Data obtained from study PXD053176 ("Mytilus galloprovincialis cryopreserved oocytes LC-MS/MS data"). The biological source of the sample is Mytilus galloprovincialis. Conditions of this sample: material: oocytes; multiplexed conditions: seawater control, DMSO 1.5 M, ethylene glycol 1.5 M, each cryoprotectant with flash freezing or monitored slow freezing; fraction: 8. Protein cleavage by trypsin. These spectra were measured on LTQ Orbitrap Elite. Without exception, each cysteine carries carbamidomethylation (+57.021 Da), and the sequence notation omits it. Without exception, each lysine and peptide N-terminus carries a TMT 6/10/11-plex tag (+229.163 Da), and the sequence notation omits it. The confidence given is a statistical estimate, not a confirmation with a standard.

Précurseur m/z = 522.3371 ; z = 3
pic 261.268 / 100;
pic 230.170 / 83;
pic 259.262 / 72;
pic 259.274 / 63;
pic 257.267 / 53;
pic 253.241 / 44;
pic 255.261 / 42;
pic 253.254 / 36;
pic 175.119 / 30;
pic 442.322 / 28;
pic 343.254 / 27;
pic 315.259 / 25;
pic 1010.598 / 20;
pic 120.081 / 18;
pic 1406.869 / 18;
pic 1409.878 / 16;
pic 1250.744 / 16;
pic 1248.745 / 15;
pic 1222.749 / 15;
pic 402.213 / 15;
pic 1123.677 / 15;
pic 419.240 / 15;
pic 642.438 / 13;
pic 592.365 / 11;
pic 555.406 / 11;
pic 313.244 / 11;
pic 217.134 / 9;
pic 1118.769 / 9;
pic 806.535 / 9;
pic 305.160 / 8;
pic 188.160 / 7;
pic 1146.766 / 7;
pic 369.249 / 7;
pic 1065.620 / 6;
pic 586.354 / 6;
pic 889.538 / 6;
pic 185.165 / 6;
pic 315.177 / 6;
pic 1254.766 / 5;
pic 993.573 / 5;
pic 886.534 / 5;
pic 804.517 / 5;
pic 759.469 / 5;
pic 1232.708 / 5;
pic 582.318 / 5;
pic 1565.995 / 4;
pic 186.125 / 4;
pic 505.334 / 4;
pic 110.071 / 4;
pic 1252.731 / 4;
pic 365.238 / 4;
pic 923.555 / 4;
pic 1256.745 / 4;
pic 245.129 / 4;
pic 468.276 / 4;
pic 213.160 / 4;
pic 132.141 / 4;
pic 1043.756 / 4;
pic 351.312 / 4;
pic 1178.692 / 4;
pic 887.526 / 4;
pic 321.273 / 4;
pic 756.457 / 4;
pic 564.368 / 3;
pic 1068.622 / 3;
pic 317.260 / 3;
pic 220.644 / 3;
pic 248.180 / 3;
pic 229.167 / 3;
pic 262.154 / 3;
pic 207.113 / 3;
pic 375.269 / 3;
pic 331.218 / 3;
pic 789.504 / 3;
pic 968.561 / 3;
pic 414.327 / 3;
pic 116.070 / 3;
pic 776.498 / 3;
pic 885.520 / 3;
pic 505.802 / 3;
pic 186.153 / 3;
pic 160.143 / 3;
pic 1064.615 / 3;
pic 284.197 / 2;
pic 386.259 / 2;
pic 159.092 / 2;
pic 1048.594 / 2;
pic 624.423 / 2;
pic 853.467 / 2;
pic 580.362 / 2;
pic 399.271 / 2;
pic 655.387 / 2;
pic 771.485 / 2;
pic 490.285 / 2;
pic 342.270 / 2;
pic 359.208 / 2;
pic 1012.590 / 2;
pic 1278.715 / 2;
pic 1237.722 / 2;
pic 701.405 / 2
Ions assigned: y1 +R = 175.119, y3 +PF = 419.240, y4 +K = 776.498, y6 +SF = 1010.598, y6^2+ = 505.802, y7 +I = 1123.677, y8 +V = 1222.749, b1 +I = 343.254, b2 +V = 442.322, b3 +I = 555.406, b4 +S = 642.438, b5 +F = 789.504, b6 +K = 1146.766, y2-NH3 = 305.160, y3-NH3 = 402.213, y4-NH3 = 759.469, y6-NH3 = 993.573, b4-H2O = 624.423, a1 = 315.259, a2 = 414.327, a6 = 1118.769, internal SFK = 592.365, imm. F = 120.081, intact tag = 230.170
Plausible peptides:
#1 IVISFKPFR, 99%
Modified residues: only the fixed ones
Molecular formula: C71[13C]8H127N15[15N]2O15
Calculated monoisotopic mass: 1563.9907 Da
Precursor mass error: -0.8 ppm
Protein match: Neutral alpha-glucosidase AB (MGAL_10B088361, A0A8B6E2Z9)
Order not shown by the fragments: P7-F8